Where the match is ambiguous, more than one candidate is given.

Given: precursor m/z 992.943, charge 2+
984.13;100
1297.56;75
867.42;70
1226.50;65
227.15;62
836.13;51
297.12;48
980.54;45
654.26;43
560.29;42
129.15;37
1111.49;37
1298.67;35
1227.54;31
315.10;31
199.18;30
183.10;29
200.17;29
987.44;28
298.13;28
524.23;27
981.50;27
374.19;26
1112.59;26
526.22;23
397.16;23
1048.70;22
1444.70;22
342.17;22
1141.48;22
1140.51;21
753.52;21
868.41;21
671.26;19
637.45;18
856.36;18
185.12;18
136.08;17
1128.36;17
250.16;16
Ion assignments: {"129.15": "y(1)-H2O", "183.10": "b(2)-NH3", "250.16": "y(2)", "297.12": "b(3)-H2O", "315.10": "b(3)", "397.16": "y(3)", "524.23": "b(5)-NH3", "526.22": "y(4)", "654.26": "y(5)", "671.26": "b(6)-NH3", "753.52": "y(6)", "836.13": "y(14)++", "856.36": "b(8)-H2O", "867.42": "y(7)", "868.41": "y(7) iso1", "980.54": "y(8)", "981.50": "y(8) iso1", "984.13": "precursor-H2O++", "987.44": "b(9)-H2O", "1111.49": "y(9)", "1112.59": "y(9) iso1", "1226.50": "y(10)", "1227.54": "y(10) iso1", "1297.56": "y(11)", "1298.67": "y(11) iso1", "1444.70": "y(12)"}
Potential peptides: {"QADPEFADMINVQEFCK": "near certain, 99%"}
Modified residues: none | Formula: C86H129N21O29S2 | Calculated mass: 1983.8706 Da | Share of listed intensity explained: 72% | Bonds covered: 12 of 16 | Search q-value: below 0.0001 | Source protein: Kinesin-like protein KIF23 (Kif23, E9Q5G3) | Location: 190-206 | Protein's organism: Mus musculus

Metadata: The biological material was derived from Mus musculus. Recorded for this sample: strain: TX1072 female embryonic stem cell line or derived clone; material: embryonic stem cell nuclear extract; extract: anti-FLAG immunoprecipitation, on-bead digest. Digested with trypsin. The peptide ions were fragmented by HCD; the mass spectrometer was Orbitrap Fusion. Low-resolution MS/MS; allow 0.5 m/z on fragment masses.